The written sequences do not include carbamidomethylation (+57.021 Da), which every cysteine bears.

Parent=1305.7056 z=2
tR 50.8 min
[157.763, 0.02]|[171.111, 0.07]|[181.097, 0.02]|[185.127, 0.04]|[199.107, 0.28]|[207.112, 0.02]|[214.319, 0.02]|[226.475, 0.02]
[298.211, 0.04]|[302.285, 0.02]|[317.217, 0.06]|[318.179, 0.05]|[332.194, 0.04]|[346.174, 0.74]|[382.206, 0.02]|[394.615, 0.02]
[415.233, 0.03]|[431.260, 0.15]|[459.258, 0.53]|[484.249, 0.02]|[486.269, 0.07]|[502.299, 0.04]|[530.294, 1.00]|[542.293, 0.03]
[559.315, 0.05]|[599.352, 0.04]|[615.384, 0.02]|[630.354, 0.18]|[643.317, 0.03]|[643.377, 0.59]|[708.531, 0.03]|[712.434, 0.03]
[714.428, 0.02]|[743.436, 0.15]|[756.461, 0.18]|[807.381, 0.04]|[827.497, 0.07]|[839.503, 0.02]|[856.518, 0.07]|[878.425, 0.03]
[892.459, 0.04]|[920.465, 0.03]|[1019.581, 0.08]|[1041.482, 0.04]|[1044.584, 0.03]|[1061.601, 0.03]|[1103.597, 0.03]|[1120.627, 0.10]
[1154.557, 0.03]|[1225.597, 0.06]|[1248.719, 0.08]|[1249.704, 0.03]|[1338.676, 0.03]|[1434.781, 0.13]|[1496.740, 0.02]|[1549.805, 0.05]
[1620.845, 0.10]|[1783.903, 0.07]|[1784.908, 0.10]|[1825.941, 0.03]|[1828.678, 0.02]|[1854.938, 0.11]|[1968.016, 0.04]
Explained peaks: 317.217 is y3; 431.260 is y4; 559.315 is y5; 630.354 is y6; 743.436 is y7; 856.518 is y8; 1019.581 is y9; 1120.627 is y10; 1248.719 is y11; 1434.781 is y13; 1549.805 is y14; 1620.845 is y15; 1783.903 is y16; 892.459 is y16^2; 1854.938 is y17; 1968.016 is y18; 199.107 is b2; 346.174 is b3; 459.258 is b4; 530.294 is b5; 643.377 is b6; 756.461 is b7; 827.497 is b8; 1061.601 is b10; 542.293 is y5-NH3; 1103.597 is y10-NH3; 181.097 is b2-H2O; 171.111 is a2; 318.179 is a3; 502.299 is a5; 615.384 is a6; 185.127 is IA internal; 298.211 is IAL internal; 332.194 is AFI internal; 1784.908 is y16 isotope
Matches: {"[Delta:H(2)C(2)]-TAFIALLAYADGEKTYIIAQNGLK": "probable, 90%"}
Calculated monoisotopic mass: 2609.4105 Da; Intensity explained: 87%; Bond coverage: 19 of 23; Taxon: Flavobacterium johnsoniae; Order not fixed by the main ion series: T1-A2, G12-E13, G22-K24

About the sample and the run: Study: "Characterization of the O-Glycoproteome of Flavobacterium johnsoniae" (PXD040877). The sample comes from Flavobacterium johnsoniae UW101. Sample conditions: strain: UW101; material: soluble fraction; extract: SDS-PAGE gel bands, trypsin digest. Proteins were cut into peptides with trypsin. Instrument of acquisition: Orbitrap Fusion Lumos.